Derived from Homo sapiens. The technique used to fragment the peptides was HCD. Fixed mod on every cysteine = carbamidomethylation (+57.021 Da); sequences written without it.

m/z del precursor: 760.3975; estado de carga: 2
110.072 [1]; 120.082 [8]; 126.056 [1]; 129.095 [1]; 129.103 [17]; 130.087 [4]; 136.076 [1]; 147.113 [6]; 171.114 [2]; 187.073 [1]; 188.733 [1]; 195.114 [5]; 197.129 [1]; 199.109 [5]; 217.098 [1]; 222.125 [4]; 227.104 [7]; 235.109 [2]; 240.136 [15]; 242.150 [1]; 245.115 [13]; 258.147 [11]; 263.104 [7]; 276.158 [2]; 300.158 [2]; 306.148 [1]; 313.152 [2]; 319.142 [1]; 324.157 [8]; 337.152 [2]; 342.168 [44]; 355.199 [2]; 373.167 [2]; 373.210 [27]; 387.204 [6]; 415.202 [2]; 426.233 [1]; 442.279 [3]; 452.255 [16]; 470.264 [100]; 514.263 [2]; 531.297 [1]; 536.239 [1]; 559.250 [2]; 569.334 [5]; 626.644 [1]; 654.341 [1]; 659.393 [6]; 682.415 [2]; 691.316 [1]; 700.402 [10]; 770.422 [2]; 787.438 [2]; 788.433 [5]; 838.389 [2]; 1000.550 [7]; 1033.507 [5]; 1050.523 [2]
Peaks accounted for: 120.082: Imm-F, 129.103: y1-H2O, 130.087: y1-NH3, 147.113: y1, 195.114: int. PP, 197.129: int. VP, 199.109: int. PE-CO, 227.104: int. PE, 235.109: a2, 258.147: y2-H2O, 263.104: b2, 276.158: y2, 306.148: int. PPE-H2O, 319.142: int. GNF, 324.157: int. PPE, 337.152: b6-H2O++, 355.199: y3-H2O, 373.210: y3, 452.255: y4-H2O, 470.264: y4, 559.250: b5-H2O, 569.334: y5, 682.415: y6, 691.316: b6, 838.389: b7, 1000.550: y9, 1033.507: b9-NH3, 1050.523: b9
ID: FDEKGNFLVPPEK 99%
Elemental formula: C71H106N16O21 | Calculated mass: 1518.7718 Da | Matched intensity: 66% | Protein: Phytanoyl-CoA dioxygenase domain-containing protein 1 (PHYHD1, Q5SRE7) | Species: Homo sapiens | Neutral mass: 1518.780 Da